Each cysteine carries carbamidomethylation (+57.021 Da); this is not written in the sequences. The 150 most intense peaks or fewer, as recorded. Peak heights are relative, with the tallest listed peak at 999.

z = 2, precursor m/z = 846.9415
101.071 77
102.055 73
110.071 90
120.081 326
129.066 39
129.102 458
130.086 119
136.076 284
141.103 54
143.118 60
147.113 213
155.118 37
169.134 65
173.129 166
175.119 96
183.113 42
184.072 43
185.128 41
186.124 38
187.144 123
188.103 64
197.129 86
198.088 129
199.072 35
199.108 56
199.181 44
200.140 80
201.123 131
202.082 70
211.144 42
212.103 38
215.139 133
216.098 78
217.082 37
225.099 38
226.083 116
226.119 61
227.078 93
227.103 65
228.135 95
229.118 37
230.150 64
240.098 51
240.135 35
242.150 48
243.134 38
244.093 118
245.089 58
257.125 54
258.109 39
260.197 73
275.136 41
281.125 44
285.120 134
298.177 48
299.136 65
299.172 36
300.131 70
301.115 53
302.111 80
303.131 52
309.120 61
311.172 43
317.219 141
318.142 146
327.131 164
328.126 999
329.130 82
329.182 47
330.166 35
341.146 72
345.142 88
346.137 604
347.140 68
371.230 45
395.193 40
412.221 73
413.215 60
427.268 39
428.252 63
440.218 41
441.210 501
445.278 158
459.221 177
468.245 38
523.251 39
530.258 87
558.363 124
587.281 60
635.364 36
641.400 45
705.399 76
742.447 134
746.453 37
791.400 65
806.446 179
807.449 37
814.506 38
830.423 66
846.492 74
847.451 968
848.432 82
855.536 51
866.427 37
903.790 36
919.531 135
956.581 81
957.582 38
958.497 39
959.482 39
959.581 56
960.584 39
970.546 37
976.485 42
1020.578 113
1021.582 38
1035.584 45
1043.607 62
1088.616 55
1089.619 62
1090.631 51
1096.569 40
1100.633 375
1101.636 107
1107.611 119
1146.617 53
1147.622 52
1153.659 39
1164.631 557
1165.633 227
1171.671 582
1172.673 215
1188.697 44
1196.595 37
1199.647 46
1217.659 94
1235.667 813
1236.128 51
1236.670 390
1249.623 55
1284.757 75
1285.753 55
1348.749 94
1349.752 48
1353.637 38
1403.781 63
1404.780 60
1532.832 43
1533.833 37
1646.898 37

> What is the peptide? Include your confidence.
[Acetyl]-SNTIAGSTLTM[Oxidation]IQGLK
Posterior probability: 90%

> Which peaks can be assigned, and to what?
y1	147.113
y2	260.197
y3	317.219
y4	445.278
y5	558.363
y6	705.399
y7	806.446
y8	919.531
y9	1020.578
y10	1107.611
y11	1164.631
y12	1235.667
y13	1348.749
b2	244.093
b3	345.142
y1-H2O	129.102
y1-NH3	130.086
y4-H2O	427.268
y4-NH3	428.252
y6-CH4SO	641.400
y7-CH4SO	742.447
y8-CH4SO	855.536
y9-CH4SO	956.581
y10-CH4SO	1043.607
y11-CH4SO	1100.633
y11-H2O	1146.617
y12-CH4SO	1171.671
y12-H2O	1217.659
y13-CH4SO	1284.757
b2-H2O	226.083
b3-H2O	327.131
b4-H2O	440.218
a1	102.055
a2	216.098
int. AG	129.066
int. IA	185.128
int. TI-CO	187.144
int. TI-H2O	197.129
int. TI	215.139
int. IQ	242.150
int. IQG	299.172
int. NTI-H2O	311.172
int. NTI	329.182
Imm-Q	101.071
y7 M+1	807.449
y9-CH4SO M+1	957.582
y9 M+1	1021.582
y11-CH4SO M+1	1101.636
y11-H2O M+1	1147.622
y11 M+1	1165.633
y12-CH4SO M+1	1172.673
y12 M+1	1236.670
y13-CH4SO M+1	1285.753
y13 M+1	1349.752

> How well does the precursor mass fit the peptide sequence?
Calculated m/z 846.9455 implies an error of -4.7 ppm.